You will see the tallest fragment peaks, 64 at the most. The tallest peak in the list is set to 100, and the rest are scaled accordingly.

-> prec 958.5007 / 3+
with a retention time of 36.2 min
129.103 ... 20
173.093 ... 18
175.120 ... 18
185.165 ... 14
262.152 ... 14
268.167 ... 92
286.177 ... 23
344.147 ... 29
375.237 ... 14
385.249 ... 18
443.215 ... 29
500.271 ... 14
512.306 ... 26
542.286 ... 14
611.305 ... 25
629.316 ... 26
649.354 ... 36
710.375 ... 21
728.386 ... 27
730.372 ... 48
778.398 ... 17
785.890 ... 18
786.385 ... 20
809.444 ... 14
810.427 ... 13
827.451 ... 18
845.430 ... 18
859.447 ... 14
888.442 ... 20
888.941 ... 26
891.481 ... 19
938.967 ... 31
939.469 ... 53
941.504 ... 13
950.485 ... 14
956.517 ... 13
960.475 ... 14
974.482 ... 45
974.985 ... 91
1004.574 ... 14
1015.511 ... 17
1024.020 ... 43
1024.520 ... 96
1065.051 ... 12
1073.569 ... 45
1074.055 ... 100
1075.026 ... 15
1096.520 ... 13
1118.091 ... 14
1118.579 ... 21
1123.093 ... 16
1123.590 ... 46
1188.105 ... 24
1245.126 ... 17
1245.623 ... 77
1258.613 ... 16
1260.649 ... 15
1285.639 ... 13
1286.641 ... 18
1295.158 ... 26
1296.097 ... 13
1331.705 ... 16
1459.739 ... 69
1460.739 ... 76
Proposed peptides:
- ATLVDEVVVATSTQPENDILEHHLSR: almost certain
Chemical formula: C123H201N35O44
Matched intensity: 64%
Precursor neutral mass: 2872.480 Da
Order not shown by the fragments: A1-T2, S12-Q14, P15-D18
Annotation:
129.103 ... 20 <unassigned>
173.093 ... 18 <b2>
175.120 ... 18 <y1>
185.165 ... 14 <unassigned>
262.152 ... 14 <y2>
268.167 ... 92 <b3-H2O>
286.177 ... 23 <b3>
344.147 ... 29 <internal-VDE>
375.237 ... 14 <y3>
385.249 ... 18 <b4>
443.215 ... 29 <internal-VDEV>
500.271 ... 14 <b5>
512.306 ... 26 <unassigned>
542.286 ... 14 <unassigned>
611.305 ... 25 <b6-H2O>
629.316 ... 26 <b6>
649.354 ... 36 <y5>
710.375 ... 21 <b7-H2O>
728.386 ... 27 <b7>
730.372 ... 48 <y12++>
778.398 ... 17 <y6>
785.890 ... 18 <y13-NH3++>
786.385 ... 20 <unassigned>
809.444 ... 14 <b8-H2O>
810.427 ... 13 <unassigned>
827.451 ... 18 <b8>
845.430 ... 18 <unassigned>
859.447 ... 14 <unassigned>
888.442 ... 20 <y15++>
888.941 ... 26 <y15++ isotope>
891.481 ... 19 <y7>
938.967 ... 31 <y16++>
939.469 ... 53 <y16++ isotope>
941.504 ... 13 <unassigned>
950.485 ... 14 <unassigned>
956.517 ... 13 <unassigned>
960.475 ... 14 <unassigned>
974.482 ... 45 <y17++>
974.985 ... 91 <y17++ isotope>
1004.574 ... 14 <y8>
1015.511 ... 17 <y18-NH3++>
1024.020 ... 43 <y18++>
1024.520 ... 96 <y18++ isotope>
1065.051 ... 12 <y19-NH3++>
1073.569 ... 45 <unassigned>
1074.055 ... 100 <unassigned>
1075.026 ... 15 <unassigned>
1096.520 ... 13 <unassigned>
1118.091 ... 14 <unassigned>
1118.579 ... 21 <unassigned>
1123.093 ... 16 <y20++>
1123.590 ... 46 <unassigned>
1188.105 ... 24 <unassigned>
1245.126 ... 17 <y22++>
1245.623 ... 77 <unassigned>
1258.613 ... 16 <unassigned>
1260.649 ... 15 <unassigned>
1285.639 ... 13 <y23-H2O++>
1286.641 ... 18 <unassigned>
1295.158 ... 26 <unassigned>
1296.097 ... 13 <unassigned>
1331.705 ... 16 <unassigned>
1459.739 ... 69 <y12>
1460.739 ... 76 <y12 isotope>

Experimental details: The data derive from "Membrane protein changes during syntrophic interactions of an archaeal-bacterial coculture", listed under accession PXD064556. Species in the dataset: Nitratidesulfovibrio vulgaris str. Hildenborough and Methanococcus maripaludis S2. Experimental condition: material: whole cells; medium: CCMA medium, anaerobic, 37 °C; time: stationary phase. Peptides were produced with trypsin as the protease. Fragmentation: HCD; instrument: Orbitrap Exploris 480.